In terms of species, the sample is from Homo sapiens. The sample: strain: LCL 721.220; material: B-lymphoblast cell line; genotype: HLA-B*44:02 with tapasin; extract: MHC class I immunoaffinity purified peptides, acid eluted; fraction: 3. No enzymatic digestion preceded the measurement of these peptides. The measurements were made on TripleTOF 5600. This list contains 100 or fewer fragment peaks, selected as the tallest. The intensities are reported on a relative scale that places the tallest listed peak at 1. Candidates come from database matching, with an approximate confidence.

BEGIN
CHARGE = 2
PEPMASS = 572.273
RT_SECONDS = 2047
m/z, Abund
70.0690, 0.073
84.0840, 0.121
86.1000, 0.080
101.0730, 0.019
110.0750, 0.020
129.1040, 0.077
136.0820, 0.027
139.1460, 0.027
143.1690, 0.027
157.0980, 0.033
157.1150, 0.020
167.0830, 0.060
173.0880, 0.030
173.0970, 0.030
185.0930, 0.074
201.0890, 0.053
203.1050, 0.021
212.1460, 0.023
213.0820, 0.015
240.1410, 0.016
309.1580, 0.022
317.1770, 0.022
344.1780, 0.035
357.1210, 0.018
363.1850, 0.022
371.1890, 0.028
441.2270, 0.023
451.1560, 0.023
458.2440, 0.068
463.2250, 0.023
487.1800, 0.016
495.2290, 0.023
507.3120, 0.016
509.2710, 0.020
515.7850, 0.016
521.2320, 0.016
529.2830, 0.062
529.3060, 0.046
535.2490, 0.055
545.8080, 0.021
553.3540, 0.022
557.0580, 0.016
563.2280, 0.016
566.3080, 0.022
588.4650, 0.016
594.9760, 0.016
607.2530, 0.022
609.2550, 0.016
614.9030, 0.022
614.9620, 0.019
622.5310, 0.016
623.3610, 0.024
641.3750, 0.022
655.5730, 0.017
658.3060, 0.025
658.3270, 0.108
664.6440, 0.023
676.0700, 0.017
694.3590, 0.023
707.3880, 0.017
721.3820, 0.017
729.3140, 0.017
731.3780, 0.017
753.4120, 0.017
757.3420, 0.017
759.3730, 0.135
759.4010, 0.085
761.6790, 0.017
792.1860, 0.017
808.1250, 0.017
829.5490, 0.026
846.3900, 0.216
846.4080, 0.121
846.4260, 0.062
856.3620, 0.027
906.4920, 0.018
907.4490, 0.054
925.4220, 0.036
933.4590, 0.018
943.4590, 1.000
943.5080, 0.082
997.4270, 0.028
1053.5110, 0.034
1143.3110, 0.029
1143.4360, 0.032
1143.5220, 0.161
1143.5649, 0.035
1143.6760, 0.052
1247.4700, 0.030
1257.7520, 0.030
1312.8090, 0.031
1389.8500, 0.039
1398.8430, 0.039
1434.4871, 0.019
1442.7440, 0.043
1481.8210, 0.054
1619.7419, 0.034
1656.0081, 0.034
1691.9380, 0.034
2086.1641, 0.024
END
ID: AEPSTEAPRW (confidence 0.99)
Calculated mass: 1142.5356 Da
Matched intensity: 35%
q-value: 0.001
From protein: ATP-dependent DNA helicase PIF1 (PIF1, Q9H611)
Protein positions: 182-191
Measured neutral mass: 1142.531 Da
Order not shown by the fragments: A1-E2, P8-W10
Fragment matches:
943.4590	y8
759.3730	y6
846.4080	y7
658.3270	y5
458.2440	y3
529.2830	y4
201.0890	b2
173.0880	a2
371.1890	y6-H2O²⁺
463.2250	y8-H2O²⁺
441.2270	y3-NH3